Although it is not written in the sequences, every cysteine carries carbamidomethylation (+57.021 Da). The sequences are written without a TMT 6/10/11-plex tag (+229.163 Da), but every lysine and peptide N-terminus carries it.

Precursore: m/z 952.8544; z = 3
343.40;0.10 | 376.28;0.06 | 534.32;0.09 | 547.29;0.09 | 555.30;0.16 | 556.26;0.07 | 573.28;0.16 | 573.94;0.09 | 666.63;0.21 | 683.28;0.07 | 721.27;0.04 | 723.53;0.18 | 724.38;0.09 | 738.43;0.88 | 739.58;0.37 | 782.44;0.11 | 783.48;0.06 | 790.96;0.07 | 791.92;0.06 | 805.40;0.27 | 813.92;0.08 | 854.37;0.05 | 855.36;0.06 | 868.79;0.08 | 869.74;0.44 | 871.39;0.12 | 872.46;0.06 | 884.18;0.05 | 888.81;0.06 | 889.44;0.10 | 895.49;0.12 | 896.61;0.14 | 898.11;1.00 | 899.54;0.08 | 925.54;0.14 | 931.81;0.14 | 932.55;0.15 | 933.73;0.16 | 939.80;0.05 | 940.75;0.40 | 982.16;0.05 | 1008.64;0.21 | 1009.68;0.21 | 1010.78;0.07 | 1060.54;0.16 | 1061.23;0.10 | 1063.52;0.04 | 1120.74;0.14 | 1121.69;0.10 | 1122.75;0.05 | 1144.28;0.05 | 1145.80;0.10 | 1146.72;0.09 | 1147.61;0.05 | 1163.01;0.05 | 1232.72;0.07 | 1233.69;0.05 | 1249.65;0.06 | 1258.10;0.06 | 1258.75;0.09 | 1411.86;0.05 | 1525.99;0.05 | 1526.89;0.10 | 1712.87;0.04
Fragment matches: y1 376.28, y3 534.32, b3 555.30, b3 M+1 556.26, b8^2 573.28, b9^2 666.63, b4 683.28, b10^2 723.53, y5 738.43, y5 M+1 739.58, b5 782.44, b5 M+1 783.48, b11^2 805.40, b6 895.49, y7-H2O 932.55, b7 1008.64, b16^2 1060.54, y8 1063.52, y9 1120.74, y9 M+1 1121.69, b8 1145.80, y20^2 1258.10, y11 1411.86
Putative IDs:
- LPDQVIIHWNYQGIPDGFGTK	0.99
Chemical formula: C128[13C]8H204N30[15N]2O35
Share of listed intensity explained: 44%
Backbone bonds with an ion: 15 of 20
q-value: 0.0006
Residues the ladder does not order: P2-D3, I14-D16, G17-F18, G19-T20

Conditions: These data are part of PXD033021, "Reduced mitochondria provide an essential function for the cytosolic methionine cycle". The sample was obtained from Paratrimastix pyriformis. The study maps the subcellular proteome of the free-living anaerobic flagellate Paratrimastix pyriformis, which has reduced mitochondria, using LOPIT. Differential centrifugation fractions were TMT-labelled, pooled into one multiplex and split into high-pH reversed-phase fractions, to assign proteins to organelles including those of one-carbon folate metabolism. Conditions of this sample: material: cells; tmt channels: differential centrifugation subcellular fractions (LOPIT). The sample was digested using trypsin. MS instrument: Orbitrap Fusion | fragmentation: CID. The fragment scans are low resolution (about ±0.5 m/z).